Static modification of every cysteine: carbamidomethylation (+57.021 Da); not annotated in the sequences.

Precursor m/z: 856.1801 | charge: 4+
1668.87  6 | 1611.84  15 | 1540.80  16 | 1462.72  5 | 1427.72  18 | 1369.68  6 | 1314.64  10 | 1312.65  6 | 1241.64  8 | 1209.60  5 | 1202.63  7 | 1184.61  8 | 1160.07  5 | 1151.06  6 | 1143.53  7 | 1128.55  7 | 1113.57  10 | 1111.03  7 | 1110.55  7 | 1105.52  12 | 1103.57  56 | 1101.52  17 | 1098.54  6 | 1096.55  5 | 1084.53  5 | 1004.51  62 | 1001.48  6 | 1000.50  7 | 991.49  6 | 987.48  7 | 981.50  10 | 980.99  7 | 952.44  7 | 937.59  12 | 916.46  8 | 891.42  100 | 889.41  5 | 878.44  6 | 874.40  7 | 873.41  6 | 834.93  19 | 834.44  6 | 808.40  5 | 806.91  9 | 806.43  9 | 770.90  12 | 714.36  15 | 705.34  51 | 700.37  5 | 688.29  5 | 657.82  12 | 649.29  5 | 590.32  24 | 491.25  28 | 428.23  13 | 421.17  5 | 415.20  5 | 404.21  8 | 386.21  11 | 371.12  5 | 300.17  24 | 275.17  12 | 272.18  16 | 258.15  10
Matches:
#1 LWQADCSSRPLLLAGYEDGSVVLWDVSEQK: 99%
Formula: C152H233N39O49S
Organism: Homo sapiens
Order taken from the database: L1-W2, A4-L11, D18-S20, Q29-K30
Annotation:
891.42 y7
1004.51 y8
1103.57 y9
705.34 y6
491.25 y4
590.32 y5
300.17 b2
834.93 b15++
1427.72 b12
1101.52 b20-H2O++
272.18 a2
1540.80 b13
1611.84 b14
714.36 b12++
428.23 b3
770.90 b13++
657.82 b11++
275.17 y2
386.21 y3-H2O
981.50 b17++ isotope
1314.64 b11
258.15 y2-NH3
806.43 b14++
404.21 y3
916.46 b16++
987.48 y8-NH3
1202.63 y10
980.99 b17++
874.40 y7-NH3
1668.87 b15
1151.06 b21-H2O++
873.41 y7-H2O
415.20 int. LWD
1160.07 b21++
1209.60 b22++
421.17 int. AGYE

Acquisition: Derived from Homo sapiens. Experimental condition: strain: HEK293T; material: cells; genotype: overexpression of Flag-tagged human RIPK1; treatment: anti-Flag pull-down of Flag-RIPK1; extract: anti-Flag immunoprecipitate, in-gel tryptic digest. The peptides come from proteins digested with trypsin. Peptides were fragmented with HCD and the spectra were recorded on Orbitrap Fusion.